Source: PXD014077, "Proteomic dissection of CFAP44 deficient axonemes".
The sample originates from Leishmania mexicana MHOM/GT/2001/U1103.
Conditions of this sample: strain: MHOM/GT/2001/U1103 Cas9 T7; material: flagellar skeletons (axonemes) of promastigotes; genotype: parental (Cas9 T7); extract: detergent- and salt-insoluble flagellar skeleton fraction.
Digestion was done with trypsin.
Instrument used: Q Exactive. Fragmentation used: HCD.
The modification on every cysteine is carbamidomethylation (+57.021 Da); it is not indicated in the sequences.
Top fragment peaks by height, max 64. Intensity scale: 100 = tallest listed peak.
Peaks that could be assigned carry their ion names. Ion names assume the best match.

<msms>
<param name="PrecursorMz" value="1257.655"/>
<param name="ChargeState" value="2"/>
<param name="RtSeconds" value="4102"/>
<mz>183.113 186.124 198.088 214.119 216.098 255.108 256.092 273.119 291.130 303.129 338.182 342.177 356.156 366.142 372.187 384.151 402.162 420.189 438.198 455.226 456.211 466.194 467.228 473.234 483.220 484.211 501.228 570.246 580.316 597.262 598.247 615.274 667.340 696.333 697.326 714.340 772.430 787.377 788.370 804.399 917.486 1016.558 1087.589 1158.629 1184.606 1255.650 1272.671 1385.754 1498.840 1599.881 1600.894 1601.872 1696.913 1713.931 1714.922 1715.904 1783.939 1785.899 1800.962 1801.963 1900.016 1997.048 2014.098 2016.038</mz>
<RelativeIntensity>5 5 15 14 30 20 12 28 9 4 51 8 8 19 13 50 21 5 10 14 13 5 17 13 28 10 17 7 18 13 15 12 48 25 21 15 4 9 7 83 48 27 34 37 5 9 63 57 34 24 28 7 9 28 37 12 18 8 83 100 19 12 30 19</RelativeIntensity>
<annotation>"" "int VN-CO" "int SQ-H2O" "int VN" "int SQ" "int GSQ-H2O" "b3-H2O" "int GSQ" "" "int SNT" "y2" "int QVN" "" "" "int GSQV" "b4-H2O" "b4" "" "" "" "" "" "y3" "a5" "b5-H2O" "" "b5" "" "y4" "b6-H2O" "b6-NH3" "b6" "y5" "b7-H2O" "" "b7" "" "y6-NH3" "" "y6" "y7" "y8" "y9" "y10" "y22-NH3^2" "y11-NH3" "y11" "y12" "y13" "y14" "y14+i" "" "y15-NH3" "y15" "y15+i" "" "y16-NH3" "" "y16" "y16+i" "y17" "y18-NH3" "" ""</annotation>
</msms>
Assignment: EGSQVNVSNTLLNAAVIHSLEYR
Assignment confidence: 0.99
Close rivals: none found
Elemental formula: C108H176N32O37
Matched intensity: 85%
Bond coverage: 18 of 22
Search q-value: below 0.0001
Protein: MORN repeat-containing protein 3 (LMXM_31_0420, E9B2G3)
Species: Leishmania mexicana
Precursor neutral mass: 2513.295 Da